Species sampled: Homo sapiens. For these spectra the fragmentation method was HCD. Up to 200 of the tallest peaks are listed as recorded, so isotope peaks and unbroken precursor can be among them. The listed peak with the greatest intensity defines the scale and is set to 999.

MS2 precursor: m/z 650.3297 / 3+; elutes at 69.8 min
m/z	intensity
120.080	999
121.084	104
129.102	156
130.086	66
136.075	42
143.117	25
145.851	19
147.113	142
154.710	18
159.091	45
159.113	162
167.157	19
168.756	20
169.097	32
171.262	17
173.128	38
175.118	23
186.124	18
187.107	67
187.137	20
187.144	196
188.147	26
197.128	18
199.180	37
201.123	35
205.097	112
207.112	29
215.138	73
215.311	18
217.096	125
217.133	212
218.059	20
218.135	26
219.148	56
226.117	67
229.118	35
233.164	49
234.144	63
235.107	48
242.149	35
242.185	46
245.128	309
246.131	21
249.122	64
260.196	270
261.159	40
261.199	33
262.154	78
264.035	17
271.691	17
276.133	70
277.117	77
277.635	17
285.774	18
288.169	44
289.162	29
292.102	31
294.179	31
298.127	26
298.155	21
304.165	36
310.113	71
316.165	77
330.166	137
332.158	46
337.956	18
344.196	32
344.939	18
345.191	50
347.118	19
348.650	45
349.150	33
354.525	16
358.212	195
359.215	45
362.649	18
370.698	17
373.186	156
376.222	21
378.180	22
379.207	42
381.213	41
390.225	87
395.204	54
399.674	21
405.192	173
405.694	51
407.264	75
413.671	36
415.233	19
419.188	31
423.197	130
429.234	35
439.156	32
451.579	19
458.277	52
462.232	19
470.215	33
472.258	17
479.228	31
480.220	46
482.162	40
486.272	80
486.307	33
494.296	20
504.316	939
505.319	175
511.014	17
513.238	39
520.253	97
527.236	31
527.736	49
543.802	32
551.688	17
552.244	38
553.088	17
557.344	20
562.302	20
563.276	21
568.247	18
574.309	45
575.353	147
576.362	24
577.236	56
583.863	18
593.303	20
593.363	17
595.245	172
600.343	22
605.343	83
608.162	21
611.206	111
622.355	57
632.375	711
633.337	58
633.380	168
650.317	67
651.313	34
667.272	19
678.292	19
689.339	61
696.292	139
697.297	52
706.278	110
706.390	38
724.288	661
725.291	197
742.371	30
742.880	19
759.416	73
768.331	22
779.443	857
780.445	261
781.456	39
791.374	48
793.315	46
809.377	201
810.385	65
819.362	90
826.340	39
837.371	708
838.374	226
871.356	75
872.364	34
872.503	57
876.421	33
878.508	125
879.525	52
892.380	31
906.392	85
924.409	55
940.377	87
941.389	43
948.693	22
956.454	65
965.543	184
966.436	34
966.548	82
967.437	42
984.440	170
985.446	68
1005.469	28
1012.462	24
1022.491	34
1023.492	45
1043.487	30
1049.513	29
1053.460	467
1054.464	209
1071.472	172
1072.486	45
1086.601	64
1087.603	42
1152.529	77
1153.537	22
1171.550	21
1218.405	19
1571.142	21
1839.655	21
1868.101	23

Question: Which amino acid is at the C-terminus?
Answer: K, lysine.

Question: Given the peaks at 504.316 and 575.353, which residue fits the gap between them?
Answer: The gap comes to 71.037. The residue that fits is alanine (A), residue mass 71.037.

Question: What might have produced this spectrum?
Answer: IGDHGDELFSVFGAPFLK
Assignment confidence: 99%

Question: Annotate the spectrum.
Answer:
imm(F)	120.080
imm(F) 13C	121.084
y1-H2O	129.102
y1-NH3	130.086
a2	143.117
y1	147.113
int. SV-CO	159.113
int. AP	169.097
int. SV	187.107
int. FG	205.097
int. FS-CO	207.112
int. FS-H2O	217.096
int. PF-CO	217.133
int. PF-CO 13C	218.135
int. GAP	226.117
int. LF-CO	233.164
int. FS	235.107
y2-H2O	242.185
int. PF	245.128
int. PF 13C	246.131
y2	260.196
int. LF	261.159
y2 13C	261.199
int. FGA	276.133
b6^2+	298.127
int. VFG	304.165
int. GDH	310.113
int. APF	316.165
int. PFL	358.212
int. PFL 13C	359.215
b7^2+	362.649
int. FGAP	373.186
y7^2+	390.225
a4	395.204
y3	407.264
b8^2+	419.188
b4	423.197
int. HGDE	439.156
b5	480.220
y4-H2O	486.307
y4	504.316
y4 13C	505.319
b10-H2O^2+	527.236
y5	575.353
y5 13C	576.362
b6-H2O	577.236
b6	595.245
y6	632.375
y6 13C	633.380
a7	696.292
a7 13C	697.297
b7-H2O	706.278
b7	724.288
b7 13C	725.291
y7	779.443
y7 13C	780.445
a8	809.377
a8 13C	810.385
b8-H2O	819.362
b8	837.371
b8 13C	838.374
y8	878.508
y9	965.543
b9-H2O	966.436
y9 13C	966.548
b9	984.440
b9 13C	985.446
b10-H2O	1053.460
b10-H2O 13C	1054.464
b10	1071.472
b11-H2O	1152.529
b11-H2O 13C	1153.537

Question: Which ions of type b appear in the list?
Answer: b4, b5, b6, b7, b8, b9 and b10.

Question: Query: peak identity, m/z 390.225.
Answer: The peak at m/z 390.225 is y7^2+: the last 7 residues (FGAPFLK), charge 2+.